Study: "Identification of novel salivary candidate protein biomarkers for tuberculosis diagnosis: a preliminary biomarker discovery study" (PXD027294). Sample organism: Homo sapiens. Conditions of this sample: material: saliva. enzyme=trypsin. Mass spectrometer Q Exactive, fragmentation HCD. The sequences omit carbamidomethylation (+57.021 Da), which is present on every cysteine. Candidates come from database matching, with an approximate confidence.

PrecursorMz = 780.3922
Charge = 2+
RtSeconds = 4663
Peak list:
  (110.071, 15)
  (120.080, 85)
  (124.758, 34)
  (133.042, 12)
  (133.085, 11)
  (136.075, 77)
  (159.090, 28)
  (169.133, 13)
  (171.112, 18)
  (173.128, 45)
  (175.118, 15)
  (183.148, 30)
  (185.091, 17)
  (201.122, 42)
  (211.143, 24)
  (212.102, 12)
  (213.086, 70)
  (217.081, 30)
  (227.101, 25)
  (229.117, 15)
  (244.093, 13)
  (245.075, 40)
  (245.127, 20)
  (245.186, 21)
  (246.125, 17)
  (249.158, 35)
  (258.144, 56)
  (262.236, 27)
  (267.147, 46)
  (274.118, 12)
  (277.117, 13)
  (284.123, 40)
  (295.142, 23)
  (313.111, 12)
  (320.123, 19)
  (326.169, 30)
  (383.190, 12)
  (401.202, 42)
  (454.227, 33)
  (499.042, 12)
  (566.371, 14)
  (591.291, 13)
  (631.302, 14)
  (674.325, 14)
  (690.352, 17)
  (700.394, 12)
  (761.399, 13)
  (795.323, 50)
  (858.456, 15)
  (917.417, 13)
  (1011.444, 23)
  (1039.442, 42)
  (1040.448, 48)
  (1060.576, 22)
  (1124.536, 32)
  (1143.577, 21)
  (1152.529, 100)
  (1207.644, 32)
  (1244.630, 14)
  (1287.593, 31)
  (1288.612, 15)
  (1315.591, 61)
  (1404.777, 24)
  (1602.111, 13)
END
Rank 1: DELNADHPFIYII
P(correct): 70%
Observed mass: 1558.770 Da
Explained peaks: imm(H) 110.071, imm(F) 120.080, imm(Y) 136.075, a2 217.081, b2 245.075, y2 245.186, b7 795.323, a9 1011.444, b9 1039.442, b9 M+1 1040.448, a10 1124.536, b10 1152.529, a11 1287.593, b11 1315.591